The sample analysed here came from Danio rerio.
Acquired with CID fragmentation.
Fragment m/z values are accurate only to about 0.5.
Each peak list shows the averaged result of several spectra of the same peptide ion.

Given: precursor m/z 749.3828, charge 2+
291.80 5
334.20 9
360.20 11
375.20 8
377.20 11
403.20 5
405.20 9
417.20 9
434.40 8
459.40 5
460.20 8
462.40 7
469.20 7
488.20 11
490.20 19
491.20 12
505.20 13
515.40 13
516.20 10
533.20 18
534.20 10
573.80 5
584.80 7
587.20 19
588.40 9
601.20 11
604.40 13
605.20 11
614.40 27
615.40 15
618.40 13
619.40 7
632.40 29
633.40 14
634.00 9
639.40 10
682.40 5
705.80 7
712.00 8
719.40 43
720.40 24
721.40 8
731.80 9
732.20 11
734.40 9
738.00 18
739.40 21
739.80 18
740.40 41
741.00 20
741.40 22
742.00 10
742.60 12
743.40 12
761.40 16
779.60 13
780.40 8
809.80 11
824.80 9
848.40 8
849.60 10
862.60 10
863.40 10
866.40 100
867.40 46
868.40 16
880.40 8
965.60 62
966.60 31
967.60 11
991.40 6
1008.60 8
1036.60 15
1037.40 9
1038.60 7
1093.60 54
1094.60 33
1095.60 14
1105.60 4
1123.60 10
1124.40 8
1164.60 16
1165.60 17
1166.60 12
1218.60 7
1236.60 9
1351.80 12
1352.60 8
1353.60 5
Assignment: YGLAGAVFTQDIDK, confident
Molecular formula: C68H104N16O22 | Order not shown by the fragments: Y1-G2
Ion assignments:
b3	334.20
y3	375.20
a4	377.20
b4	405.20
b5	462.40
y4	490.20
b6	533.20
y11-H2O++	573.80
a7	604.40
b7-H2O	614.40
y5	618.40
y5 M+1	619.40
b7	632.40
b7 M+1	633.40
y12++	639.40
y6	719.40
y6 M+1	720.40
precursor-H2O++	740.40
b8-H2O	761.40
y7-H2O	848.40
y7	866.40
y7 M+1	867.40
b9	880.40
y8	965.60
y8 M+1	966.60
b10-NH3	991.40
b10	1008.60
y9	1036.60
y9 M+1	1037.40
y10	1093.60
y10 M+1	1094.60
b11-H2O	1105.60
b11	1123.60
b11 M+1	1124.40
y11	1164.60
b12-H2O	1218.60
b12	1236.60
b13	1351.80